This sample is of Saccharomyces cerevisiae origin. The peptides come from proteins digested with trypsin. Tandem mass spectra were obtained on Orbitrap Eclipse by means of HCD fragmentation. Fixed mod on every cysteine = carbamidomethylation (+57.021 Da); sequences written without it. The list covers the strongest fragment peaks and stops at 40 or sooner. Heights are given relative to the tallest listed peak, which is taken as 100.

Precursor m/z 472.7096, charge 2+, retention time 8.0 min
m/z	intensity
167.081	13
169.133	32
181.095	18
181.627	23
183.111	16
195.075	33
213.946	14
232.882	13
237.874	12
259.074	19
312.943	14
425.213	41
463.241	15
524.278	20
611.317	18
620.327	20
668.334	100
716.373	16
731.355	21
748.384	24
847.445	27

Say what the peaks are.
425.213 y3 +YSR
524.278 y4 +V
611.317 y5 +S
668.334 y6 +G
259.074 b2-H2O

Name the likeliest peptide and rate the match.
EM(ox)GSVYSR
Match probability: 99%

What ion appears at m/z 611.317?
The peak at m/z 611.317 is the ion y5, which here means the last 5 residues (SVYSR), charge 1+.